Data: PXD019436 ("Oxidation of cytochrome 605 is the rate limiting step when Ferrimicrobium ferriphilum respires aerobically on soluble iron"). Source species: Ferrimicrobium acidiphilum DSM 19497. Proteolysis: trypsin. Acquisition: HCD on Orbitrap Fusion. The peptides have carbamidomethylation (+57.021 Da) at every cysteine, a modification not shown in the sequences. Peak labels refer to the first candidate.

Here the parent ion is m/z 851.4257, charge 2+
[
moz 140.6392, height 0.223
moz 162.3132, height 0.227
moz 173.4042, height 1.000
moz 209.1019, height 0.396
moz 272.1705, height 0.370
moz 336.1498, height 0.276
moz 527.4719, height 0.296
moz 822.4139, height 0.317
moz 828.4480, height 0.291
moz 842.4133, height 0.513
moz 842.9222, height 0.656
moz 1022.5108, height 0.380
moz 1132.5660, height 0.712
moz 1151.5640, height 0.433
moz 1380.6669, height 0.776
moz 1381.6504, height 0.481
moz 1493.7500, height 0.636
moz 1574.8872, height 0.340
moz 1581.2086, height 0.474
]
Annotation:
  1022.5108 y9
  1151.5640 y10 +E
  1380.6669 y12 +TQ
  1493.7500 y13 +L
  209.1019 b2 +HA
  822.4139 b8
  842.4133 precursor-H2O 2+
  842.9222 precursor-NH3 2+
Candidate: HALTQEAAYLDDINK
Confidence: high
Chemical formula: C74H116N20O26 | Monoisotopic mass: 1700.8370 Da | Cleavages seen: 5 of 14 | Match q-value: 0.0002 | Order taken from the database: H1-A2, T4-Q5, Y9-K15